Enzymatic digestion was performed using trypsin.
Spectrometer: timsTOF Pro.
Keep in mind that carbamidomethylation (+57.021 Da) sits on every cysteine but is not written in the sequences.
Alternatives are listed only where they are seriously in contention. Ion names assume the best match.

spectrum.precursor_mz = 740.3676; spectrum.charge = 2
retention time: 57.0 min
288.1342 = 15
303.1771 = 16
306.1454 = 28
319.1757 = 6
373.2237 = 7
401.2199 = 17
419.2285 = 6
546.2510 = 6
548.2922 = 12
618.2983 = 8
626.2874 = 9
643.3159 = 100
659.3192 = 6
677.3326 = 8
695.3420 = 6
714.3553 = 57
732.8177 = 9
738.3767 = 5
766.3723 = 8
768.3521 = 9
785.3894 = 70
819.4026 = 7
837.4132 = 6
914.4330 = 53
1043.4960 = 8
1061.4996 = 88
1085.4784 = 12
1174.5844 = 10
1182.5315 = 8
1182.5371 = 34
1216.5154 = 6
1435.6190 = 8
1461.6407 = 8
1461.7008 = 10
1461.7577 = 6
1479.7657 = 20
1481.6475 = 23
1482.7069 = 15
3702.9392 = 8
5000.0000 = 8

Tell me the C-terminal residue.
Arginine [R].

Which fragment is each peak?
y2 303.1771; y5 643.3159; y6 714.3553; y7 785.3894; y8 914.4330; y9 1061.4996; y10 1174.5844; b3 306.1454; b4 419.2285; b6 695.3420; b7 766.3723; b8 837.4132; y5-NH3 626.2874; y9-H2O 1043.4960; b3-H2O 288.1342; b4-H2O 401.2199; b5-H2O 548.2922; b6-H2O 677.3326; b8-H2O 819.4026; a7 738.3767

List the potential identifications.
- GFTIFEAAPQDQR (99%)

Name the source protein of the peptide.
protein-serine/threonine phosphatase (EDS130_LOCUS1148, A0A813SA01, Adineta ricciae), residues 624 to 636; number of other genes with the same peptide: 3.